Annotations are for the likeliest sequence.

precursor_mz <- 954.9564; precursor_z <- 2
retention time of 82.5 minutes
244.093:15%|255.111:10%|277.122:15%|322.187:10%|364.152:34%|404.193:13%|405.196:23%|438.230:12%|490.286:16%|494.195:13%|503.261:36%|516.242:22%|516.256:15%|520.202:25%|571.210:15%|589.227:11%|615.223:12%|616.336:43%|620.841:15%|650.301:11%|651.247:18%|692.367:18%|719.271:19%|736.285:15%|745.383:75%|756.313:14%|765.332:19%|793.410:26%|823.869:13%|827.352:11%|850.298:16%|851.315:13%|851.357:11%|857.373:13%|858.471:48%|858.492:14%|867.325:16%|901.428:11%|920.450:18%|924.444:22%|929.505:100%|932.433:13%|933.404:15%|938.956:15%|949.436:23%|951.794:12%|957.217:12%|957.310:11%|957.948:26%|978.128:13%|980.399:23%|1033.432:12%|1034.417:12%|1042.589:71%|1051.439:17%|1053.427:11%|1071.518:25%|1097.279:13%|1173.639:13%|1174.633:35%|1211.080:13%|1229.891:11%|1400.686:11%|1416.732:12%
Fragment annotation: 244.093 = int EN, 277.122 = int EF, 364.152 = b3, 404.193 = y3, 503.261 = y4, 520.202 = int EFEN, 589.227 = b5-H2O, 616.336 = y5, 736.285 = b6, 745.383 = y6, 850.298 = b7-NH3, 858.471 = y7, 867.325 = b7, 929.505 = y8, 980.399 = b8, 1033.432 = b9-H2O, 1034.417 = b9-NH3, 1042.589 = y9, 1051.439 = b9, 1173.639 = y10, 1416.732 = y12
Top hit: SEFENEMLALELVNDR
Reliability: firm
Mods: none
Molecular formula: C81H129N21O30S
Calculated monoisotopic mass: 1907.8935 Da
Explained intensity: 48%
Stretches of unproven order: S1-F3, N5-E6, N14-R16

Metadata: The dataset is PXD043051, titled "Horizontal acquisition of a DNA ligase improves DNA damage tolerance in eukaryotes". Organism: Adineta vaga. Sample conditions: material: whole animal soluble protein extract. The protein sample was treated with trypsin for digestion. MS used: timsTOF Pro.